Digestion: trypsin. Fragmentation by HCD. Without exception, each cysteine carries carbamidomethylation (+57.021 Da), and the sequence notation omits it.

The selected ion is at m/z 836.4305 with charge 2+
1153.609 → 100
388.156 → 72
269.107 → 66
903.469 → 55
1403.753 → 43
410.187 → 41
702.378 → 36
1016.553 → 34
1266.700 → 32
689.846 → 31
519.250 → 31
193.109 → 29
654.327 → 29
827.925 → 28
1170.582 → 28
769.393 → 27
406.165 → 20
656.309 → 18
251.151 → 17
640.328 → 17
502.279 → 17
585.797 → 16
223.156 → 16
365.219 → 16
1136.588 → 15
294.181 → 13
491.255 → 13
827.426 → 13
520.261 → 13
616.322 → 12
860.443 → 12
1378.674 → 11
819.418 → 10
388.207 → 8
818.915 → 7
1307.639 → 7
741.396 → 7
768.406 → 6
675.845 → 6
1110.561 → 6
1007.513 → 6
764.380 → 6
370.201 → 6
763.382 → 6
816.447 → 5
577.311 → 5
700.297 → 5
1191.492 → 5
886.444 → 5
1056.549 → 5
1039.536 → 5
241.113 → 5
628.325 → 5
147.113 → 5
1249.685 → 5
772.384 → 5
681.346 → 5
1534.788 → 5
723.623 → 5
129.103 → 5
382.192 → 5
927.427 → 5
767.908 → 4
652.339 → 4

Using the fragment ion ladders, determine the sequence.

The neutral mass of the precursor (m/z 836.4305, 2+) is 1670.846 Da.

Start at 19.018 (water plus a proton) and follow the y series from the C-terminus:
y1 147.113: +128.095 = K
y2 294.181: +147.068 = F
y3 365.219: +71.038 = A
y4 502.279: +137.060 = H
y5 616.322: +114.043 = N
y7 816.447: +200.125 = perhaps L/I + S, or T + V (order unknown)
y8 903.469: +87.022 = S
y9 1016.553: +113.084 = L/I
y10 1153.609: +137.056 = H
y11 1266.700: +113.091 = L/I
y12 1403.753: +137.053 = H
y13 1534.788: +131.035 = M
Gap from the last y ion to MH+: 137.07 = H

In the b series, reading runs from the N-terminus and begins at a proton (1.007):
b2 269.107: +268.100 = perhaps H + M (order unknown)
b3 406.165: +137.058 = H
b4 519.250: +113.085 = L/I
b5 656.309: +137.059 = H
b6 769.393: +113.084 = L/I
b(n) 1056.549: +287.156 = perhaps M + R (order unknown)
b(n) 1170.582: +114.033 = N
b(n) 1307.639: +137.057 = H
b(n) 1378.674: +71.035 = A
Step from the last b ion to MH+ less water: 275.17 = perhaps F + K (order unknown)

From these steps alone: HMHLHLS[gap 200.125]NHAFK. L = Leu or Ile.

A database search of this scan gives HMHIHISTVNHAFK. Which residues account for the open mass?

- TV: calculated 200.116, observed 200.125
Total: 1670.846 Da calculated, 1670.846 Da from the precursor.

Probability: 0.99
Assignments:
y1+ 147.113
y2+ 294.181
y3+ 365.219
y4+ 502.279
y5+ 616.322
y7+ 816.447
y8+ 903.469
y9+ 1016.553
y10+ 1153.609
y10++ 577.311
y11+ 1266.700
y12+ 1403.753
y12++ 702.378
y13+ 1534.788
y13++ 767.908
b2+ 269.107
b3+ 406.165
b4+ 519.250
b5+ 656.309
b6+ 769.393
b9+ 1056.549
b10+ 1170.582
b10++ 585.797
b11+ 1307.639
b11++ 654.327
b12+ 1378.674
b12++ 689.846
b13++ 763.382
y1-H2O+ 129.103
y8-NH3+ 886.444
y10-NH3+ 1136.588
y11-NH3+ 1249.685
b3-H2O+ 388.156
a2+ 241.113
a4+ 491.255
a6+ 741.396
prec-H2O++ 827.426
prec-NH3++ 827.925
HI-CO internal 223.156
HI internal 251.151
MHI internal 382.192
HIH internal 388.207
y13++ isotope 768.406